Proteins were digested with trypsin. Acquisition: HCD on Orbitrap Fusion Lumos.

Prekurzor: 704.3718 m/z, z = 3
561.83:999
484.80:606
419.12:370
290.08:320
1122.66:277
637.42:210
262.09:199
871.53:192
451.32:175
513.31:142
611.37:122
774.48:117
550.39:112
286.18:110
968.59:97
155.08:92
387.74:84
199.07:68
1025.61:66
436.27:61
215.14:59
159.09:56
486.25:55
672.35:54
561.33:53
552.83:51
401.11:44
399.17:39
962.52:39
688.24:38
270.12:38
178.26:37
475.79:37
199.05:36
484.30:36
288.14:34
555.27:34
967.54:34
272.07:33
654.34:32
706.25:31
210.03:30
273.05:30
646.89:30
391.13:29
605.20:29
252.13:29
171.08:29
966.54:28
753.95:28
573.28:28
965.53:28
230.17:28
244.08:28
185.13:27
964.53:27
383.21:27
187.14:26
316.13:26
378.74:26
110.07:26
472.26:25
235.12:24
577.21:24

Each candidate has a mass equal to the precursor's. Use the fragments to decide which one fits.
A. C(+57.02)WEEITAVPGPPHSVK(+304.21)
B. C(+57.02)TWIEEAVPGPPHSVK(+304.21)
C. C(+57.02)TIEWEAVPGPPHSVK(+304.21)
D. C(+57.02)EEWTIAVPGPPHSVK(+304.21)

Choose D, C(+57.02)EEWTIAVPGPPHSVK(+304.21). Counting the matched b and y ions gives 17 for A, 16 for B, 16 for C and 20 for D.

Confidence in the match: 0.99
Fragment annotation:
* 110.07 = immonium H
* 155.08 = int(PG)
* 159.09 = immonium W
* 185.13 = int(IA)
* 187.14 = int(TI-CO)
* 215.14 = int(TI)
* 235.12 = int(PH)
* 252.13 = int(PGP)
* 262.09 = a2
* 270.12 = int(WT-H2O)
* 272.07 = b2-H2O
* 286.18 = int(TIA)
* 288.14 = int(WT)
* 290.08 = b2
* 316.13 = int(EW)
* 378.74 = y4-H2O(2+)
* 387.74 = y4(2+)
* 391.13 = a3
* 401.11 = b3-H2O
* 419.12 = b3
* 436.27 = y5(2+)
* 451.32 = y1
* 472.26 = int(WTIA)
* 475.79 = y6-H2O(2+)
* 484.80 = y6(2+)
* 486.25 = int(PGPPH)
* 513.31 = y7(2+)
* 550.39 = y2
* 552.83 = y8-H2O(2+)
* 561.83 = y8(2+)
* 573.28 = int(PGPPHS)
* 577.21 = a4
* 605.20 = b4
* 611.37 = y9(2+)
* 637.42 = y3
* 646.89 = y10(2+)
* 688.24 = b5-H2O
* 706.25 = b5
* 753.95 = y12(2+)
* 774.48 = y4
* 871.53 = y5
* 968.59 = y6
* 1025.61 = y7
* 1122.66 = y8